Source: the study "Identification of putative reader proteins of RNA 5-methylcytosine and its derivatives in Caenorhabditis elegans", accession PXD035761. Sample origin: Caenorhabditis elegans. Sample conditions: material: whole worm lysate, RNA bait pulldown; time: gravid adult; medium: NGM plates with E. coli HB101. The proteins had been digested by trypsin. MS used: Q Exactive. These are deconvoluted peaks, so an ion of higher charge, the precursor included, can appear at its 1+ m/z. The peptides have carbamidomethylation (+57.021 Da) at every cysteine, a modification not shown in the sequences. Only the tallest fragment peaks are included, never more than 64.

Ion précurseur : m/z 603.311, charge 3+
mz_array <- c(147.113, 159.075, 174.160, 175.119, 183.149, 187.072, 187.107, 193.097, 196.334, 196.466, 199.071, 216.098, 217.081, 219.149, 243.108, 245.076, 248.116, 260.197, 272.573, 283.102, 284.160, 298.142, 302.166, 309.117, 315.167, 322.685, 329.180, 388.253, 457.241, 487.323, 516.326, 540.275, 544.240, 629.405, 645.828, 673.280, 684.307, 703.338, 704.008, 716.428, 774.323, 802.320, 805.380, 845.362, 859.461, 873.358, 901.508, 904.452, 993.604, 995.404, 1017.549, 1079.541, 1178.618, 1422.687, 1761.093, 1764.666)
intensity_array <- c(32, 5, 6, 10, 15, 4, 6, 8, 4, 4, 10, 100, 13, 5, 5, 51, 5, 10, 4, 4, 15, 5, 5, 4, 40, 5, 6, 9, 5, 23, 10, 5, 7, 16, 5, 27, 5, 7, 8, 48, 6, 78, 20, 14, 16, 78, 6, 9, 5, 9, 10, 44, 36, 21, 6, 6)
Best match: SQVFSTAADGQTQVQIK
Confidence in the match: high
PTMs: none | Monoisotopic mass: 1806.9112 Da | Taxon: Caenorhabditis elegans | Observed mass: 1806.911 Da | Residues whose order the peaks leave open: S1-Q2, F4-D9, G10-Q11, T12-Q13
Fragment ions:
  216.098 b2
  716.428 y6
  315.167 b3
  147.113 y1
  487.323 y4
  260.197 y2
  199.071 b2-NH3
  388.253 y3
  703.338 b7-H2O
  329.180 TQV internal
  901.508 y8
  457.241 QTQV internal
  298.142 b3-NH3